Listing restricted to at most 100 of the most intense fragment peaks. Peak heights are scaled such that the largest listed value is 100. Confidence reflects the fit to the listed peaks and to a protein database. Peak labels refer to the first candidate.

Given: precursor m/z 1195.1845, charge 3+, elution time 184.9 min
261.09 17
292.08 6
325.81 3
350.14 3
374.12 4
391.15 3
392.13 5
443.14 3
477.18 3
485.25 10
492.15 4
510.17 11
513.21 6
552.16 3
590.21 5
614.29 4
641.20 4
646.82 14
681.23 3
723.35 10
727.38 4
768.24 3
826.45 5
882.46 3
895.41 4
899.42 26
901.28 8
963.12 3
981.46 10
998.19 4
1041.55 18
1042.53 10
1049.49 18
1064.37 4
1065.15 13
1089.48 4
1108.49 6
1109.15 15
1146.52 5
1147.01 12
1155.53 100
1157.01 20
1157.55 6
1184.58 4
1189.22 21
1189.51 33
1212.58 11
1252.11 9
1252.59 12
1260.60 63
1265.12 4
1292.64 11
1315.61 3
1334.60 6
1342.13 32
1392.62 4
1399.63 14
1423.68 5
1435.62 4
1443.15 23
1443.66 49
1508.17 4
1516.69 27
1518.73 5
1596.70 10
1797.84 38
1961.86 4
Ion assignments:
261.09  b2
292.08  MC(cam) internal
350.14  PDH internal
374.12  b3-18
392.13  b3
485.25  y3
510.17  C(cam)FSD internal
513.21  PDHY internal
552.16  b4
614.29  y4
646.82  y10^2
681.23  b5-18
723.35  PIPDHY internal
727.38  y5
768.24  b6-18
826.45  y6
899.42  y14^2
901.28  b7
1041.55  y8
1049.49  y16^2
1064.37  b8
1108.49  y26^3
1146.52  y18-18^2
1147.01  y18-17^2
1155.53  y18^2
1189.51  p-17^3
1260.60  y20^2
1292.64  y10
1342.13  y21^2
1399.63  y22^2
1423.68  y11
1443.15  y23^2
1443.66  y23^2 13C
1508.17  y24-17^2
1516.69  y24^2
1596.70  y25^2
1797.84  y14
Putative peptide: EMMC(cam)FSDYPIPDHYPNYMHNSQVLEYFR
Estimated confidence: 99%
Formula: C161H223N39O47S4 | Error: +4.9 ppm | Share of listed intensity explained: 75% | Bonds covered: 17 of 27 | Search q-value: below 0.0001 | From protein: Flavin-containing monooxygenase 5 (Fmo5, P97872) | Location: 66-93 | Species: Mus musculus | Neutral mass: 3582.532 Da

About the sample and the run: This sample is of Mus musculus origin. Sample conditions: material: primary hepatocytes; genotype: liver-specific Cluh knockout. Digestion protease: trypsin. How were the spectra acquired? On Q Exactive, using HCD.